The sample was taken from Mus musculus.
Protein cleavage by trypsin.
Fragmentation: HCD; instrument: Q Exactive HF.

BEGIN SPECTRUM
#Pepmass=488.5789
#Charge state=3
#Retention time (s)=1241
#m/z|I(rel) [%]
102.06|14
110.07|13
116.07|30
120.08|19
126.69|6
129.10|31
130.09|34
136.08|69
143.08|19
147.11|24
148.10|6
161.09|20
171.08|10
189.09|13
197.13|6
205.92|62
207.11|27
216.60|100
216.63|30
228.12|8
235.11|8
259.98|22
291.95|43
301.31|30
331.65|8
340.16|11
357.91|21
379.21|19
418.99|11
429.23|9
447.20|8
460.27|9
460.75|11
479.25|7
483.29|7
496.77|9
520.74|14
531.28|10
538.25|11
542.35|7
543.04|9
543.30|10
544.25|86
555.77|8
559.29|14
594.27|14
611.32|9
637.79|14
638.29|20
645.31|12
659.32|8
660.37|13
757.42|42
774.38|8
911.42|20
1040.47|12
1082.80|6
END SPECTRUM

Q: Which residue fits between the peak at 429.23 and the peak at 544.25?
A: That is a gap of 115.02, so it matches aspartate (D) (residue mass 115.03).

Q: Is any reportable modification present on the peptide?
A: No, none to report.

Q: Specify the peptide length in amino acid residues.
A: 12 residues.

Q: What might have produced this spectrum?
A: GRSQDYPDRLEK (near certain, 99%)

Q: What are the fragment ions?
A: 102.06 (Imm-E); 129.10 (y1-H2O); 130.09 (y1-NH3); 136.08 (Imm-Y); 147.11 (y1); 379.21 (y6 2+); 429.23 (b4); 460.75 (y7 2+); 538.25 (b9 2+); 544.25 (b5); 611.32 (internal PDRLE); 659.32 (b11 2+); 660.37 (y5); 757.42 (y6)

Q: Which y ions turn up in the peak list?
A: y1, y5, y6 and y7.

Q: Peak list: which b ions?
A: b4, b5, b9 and b11.

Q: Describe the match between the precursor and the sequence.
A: Theoretical m/z = 488.5794, thus error = -1.1 ppm.